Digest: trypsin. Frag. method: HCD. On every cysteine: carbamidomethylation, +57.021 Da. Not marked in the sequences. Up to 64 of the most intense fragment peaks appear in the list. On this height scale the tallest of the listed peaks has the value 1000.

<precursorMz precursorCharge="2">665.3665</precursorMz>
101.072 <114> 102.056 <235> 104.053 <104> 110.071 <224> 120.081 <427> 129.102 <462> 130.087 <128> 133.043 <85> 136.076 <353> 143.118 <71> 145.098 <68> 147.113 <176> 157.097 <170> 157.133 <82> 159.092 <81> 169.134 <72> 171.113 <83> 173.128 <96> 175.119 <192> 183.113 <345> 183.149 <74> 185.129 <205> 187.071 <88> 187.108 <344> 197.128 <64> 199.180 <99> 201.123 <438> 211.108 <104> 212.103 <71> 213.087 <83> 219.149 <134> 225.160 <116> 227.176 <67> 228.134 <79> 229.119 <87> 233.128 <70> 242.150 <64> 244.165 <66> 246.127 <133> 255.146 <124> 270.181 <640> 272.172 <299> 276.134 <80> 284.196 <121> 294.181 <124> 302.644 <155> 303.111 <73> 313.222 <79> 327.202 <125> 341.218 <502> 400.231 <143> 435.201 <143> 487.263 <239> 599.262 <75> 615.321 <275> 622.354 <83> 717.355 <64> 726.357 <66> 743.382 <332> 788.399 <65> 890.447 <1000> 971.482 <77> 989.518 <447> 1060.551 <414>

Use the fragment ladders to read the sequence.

Precursor: m/z 665.3665; charge: 2+; neutral mass: 1328.718 Da.

y series, read from the C-terminus, starting from water plus a proton (19.018):
y1 175.119: +156.101 = R
y2 272.172: +97.053 = P
y(n) 400.231: +128.059 = maybe Q, or A + G; order not shown
y(n) 487.263: +87.032 = S
y(n) 615.321: +128.058 = Q
y(n) 743.382: +128.061 = Q
y(n) 890.447: +147.065 = F
y(n) 989.518: +99.071 = V
y(n) 1060.551: +71.033 = A
From the final y ion to the full peptide (MH+): 269.17 = maybe L/I + R; order not shown

b ladder, read from the N-terminal end, beginning with a proton (1.007):
b(n) 157.097: +156.090 = maybe R, or G + V; order not shown
b(n) 270.181: +113.084 = L/I
b(n) 341.218: +71.037 = A

So far the sequence reads [gap 156.090]LAVFQQS[gap 128.059]PR, with masses in place of the unread parts. Leu and Ile weigh the same, so both are written L.

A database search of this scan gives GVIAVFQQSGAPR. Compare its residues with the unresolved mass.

The gap of 156.090 is GV, calculated 156.090.
The gap of 128.059 is GA, calculated 128.059.
The peptide's calculated mass is 1328.720 Da.

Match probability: 99%
Peak identities:
y8: 890.45
b3: 270.18
b4: 341.22
a2: 129.10
y9: 989.52
immonium F: 120.08
y10: 1060.55
y7: 743.38
y2: 272.17
y6: 615.32
y5: 487.26
internal IA: 185.13
y1: 175.12
b2: 157.10
y4: 400.23
y2-NH3: 255.15
internal VIA: 284.20
immonium Q: 101.07
internal AV: 171.11
internal IA-CO: 157.13
internal FQ: 276.13
a4: 313.22
internal AV-CO: 143.12
y7-NH3: 726.36